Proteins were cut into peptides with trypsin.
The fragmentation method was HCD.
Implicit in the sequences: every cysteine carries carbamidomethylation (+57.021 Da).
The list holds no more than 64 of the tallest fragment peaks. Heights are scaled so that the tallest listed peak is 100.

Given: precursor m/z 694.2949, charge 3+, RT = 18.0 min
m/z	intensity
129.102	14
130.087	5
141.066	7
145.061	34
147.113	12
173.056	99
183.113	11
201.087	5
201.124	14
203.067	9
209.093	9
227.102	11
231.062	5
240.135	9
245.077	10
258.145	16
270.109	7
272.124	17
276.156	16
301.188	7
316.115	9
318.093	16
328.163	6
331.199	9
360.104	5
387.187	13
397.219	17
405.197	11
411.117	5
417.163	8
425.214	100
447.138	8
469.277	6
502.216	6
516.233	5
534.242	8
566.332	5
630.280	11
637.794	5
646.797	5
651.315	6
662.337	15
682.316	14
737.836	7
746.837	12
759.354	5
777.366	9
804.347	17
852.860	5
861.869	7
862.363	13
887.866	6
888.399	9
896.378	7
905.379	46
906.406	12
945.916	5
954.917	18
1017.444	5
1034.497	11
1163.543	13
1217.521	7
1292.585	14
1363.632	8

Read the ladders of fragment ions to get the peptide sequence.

The precursor has m/z 694.2949 and charge 3+, which gives a neutral mass of 2079.863 Da.

y series, reading in from the C-terminus, initial value water plus a proton (19.018):
y1 147.113: +128.095 = K
y2 276.156: +129.043 = E
y3 405.197: +129.041 = E
y4 534.242: +129.045 = E
y5 662.337: +128.095 = K
y6 777.366: +115.029 = D
y7 906.406: +129.040 = E
y8 1034.497: +128.091 = K
y9 1163.543: +129.046 = E
y10 1292.585: +129.042 = E
y11 1363.632: +71.047 = A
Delta mass, final y ion to intact peptide (MH+): 717.24 = a stretch of undetermined residues

Start at 1.007 (a proton) and follow the b series from the N-terminus:
b(n) 173.056: +172.049 = a gap, perhaps D + G
b(n) 272.124: +99.068 = V

Given the precursor mass, the b ion at 272.124 and the y ion at 1363.632 break bonds that are 446.12 apart: a stretch of undetermined residues

The steps fix [gap 172.049]V[gap 446.12]AEEKEDKEEEK, where a mass stands for residues that they leave open.

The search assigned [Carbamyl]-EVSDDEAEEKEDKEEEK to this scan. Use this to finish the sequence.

- [Carbamyl]-E: calculated 172.048, observed 172.049
- SDDE: calculated 446.129, observed 446.12
Total: 2079.860 Da calculated, 2079.863 Da from the precursor.

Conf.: 99%
Matched peaks: y1 +K = 147.113, y2 +E = 276.156, y3 +E = 405.197, y4 +E = 534.242, y5 +K = 662.337, y6 +D = 777.366, y7 +E = 906.406, y8 +K = 1034.497, y9 +E = 1163.543, y10 +E = 1292.585, y10^2 = 646.797, y11 +A = 1363.632, y11^2 = 682.316, y12^2 +E = 746.837, y13^2 +D = 804.347, y14^2 +D = 861.869, y15^2 +S = 905.379, y16^2 +V = 954.917, b1 +[Carbamyl]-E = 173.056, b2 +V = 272.124, y1-H2O = 129.102, y1-NH3 = 130.087, y2-H2O = 258.145, y3-H2O = 387.187, y4-H2O = 516.233, y6-H2O = 759.354, y7-H2O = 888.399, y10-H2O^2 = 637.794, y12-H2O^2 = 737.836, y14-H2O^2 = 852.860, y15-H2O^2 = 896.378, y16-H2O^2 = 945.916, a1 = 145.061, int. EA = 201.087, int. SD = 203.067, int. DD = 231.062, int. DE = 245.077, int. DEA = 316.115, int. SDD = 318.093, int. DDE = 360.104, int. VSDD = 417.163, int. SDDE = 447.138, int. EKED = 502.216, y14^2 M+1 = 862.363